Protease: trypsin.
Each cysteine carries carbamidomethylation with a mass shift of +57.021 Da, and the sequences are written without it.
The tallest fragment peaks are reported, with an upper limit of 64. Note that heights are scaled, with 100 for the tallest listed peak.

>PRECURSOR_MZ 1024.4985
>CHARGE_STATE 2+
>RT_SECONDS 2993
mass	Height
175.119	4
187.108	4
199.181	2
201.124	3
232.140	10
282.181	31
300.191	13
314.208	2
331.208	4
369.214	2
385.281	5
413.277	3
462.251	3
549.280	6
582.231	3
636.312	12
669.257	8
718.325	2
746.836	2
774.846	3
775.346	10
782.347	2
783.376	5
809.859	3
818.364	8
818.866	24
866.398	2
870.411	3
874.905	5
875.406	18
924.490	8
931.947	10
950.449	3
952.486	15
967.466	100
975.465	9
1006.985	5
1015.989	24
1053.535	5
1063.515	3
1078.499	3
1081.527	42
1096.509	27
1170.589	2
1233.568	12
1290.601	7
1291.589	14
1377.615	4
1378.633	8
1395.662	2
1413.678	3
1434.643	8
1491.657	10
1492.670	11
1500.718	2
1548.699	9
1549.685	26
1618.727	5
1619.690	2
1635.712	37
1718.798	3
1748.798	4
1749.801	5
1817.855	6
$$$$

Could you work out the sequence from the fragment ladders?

The precursor appears at m/z 1024.4985 with charge 2+; its neutral mass is 2046.982 Da.

y series (read from the C-terminus; start 19.018, water plus a proton):
y1 175.119: +156.101 = R
y2 232.140: +57.021 = G
y3 331.208: +99.068 = V
y4 462.251: +131.043 = M
y5 549.280: +87.029 = S
y6 636.312: +87.032 = S
y7 783.376: +147.064 = F
y8 870.411: +87.035 = S
y9 967.466: +97.055 = P
y10 1096.509: +129.043 = E
y11 1233.568: +137.059 = H
y12 1290.601: +57.033 = G
y13 1377.615: +87.014 = S
y14 1434.643: +57.028 = G
y15 1491.657: +57.014 = G
y17 1635.712: +144.055 = tentatively G + S, order unknown
y18 1748.798: +113.086 = L/I
What is left from the last y ion to MH+: 299.19 = a gap (residues unknown)

The b ions, taken from the N-terminus, build up from a proton (1.007):
b2 187.108: +186.101 = tentatively S + V, order unknown
b3 300.191: +113.083 = L/I
b4 413.277: +113.086 = L/I
b ion 952.486: +539.209 = a gap (residues unknown)
b ion 1081.527: +129.041 = E

What the steps support is [186.101 Da]LL[144.055 Da]GGSGHEPSFSSMVGR; they leave the rest open. Any L could be I.

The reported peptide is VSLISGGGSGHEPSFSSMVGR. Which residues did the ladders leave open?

Gap 186.101 -> VS (186.100)
Gap 144.055 -> SG (144.053)
Total: 2046.979 Da calculated, 2046.982 Da from the precursor.

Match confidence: high, 99%
Fragment ions: 175.12: y1 | 232.14: y2 | 331.21: y3 | 462.25: y4 | 549.28: y5 | 636.31: y6 | 783.38: y7 | 870.41: y8 | 967.47: y9 | 1096.51: y10 | 1233.57: y11 | 1290.60: y12 | 1377.62: y13 | 1434.64: y14 | 1491.66: y15 | 1548.70: y16 | 774.85: y16 2+ | 1635.71: y17 | 818.36: y17 2+ | 1748.80: y18 | 874.91: y18 2+ | 187.11: b2 | 300.19: b3 | 413.28: b4 | 952.49: b11 | 1081.53: b12 | 950.45: y9-NH3 | 1078.50: y10-H2O | 866.40: y18-NH3 2+ | 282.18: b3-H2O | 1063.52: b12-H2O | 385.28: a4 | 924.49: a11 | 1053.54: a12 | 1015.99: prec-NH3 2+ | 201.12: internal SL | 314.21: internal SLI | 1492.67: y15 iso1 | 1749.80: y18 iso1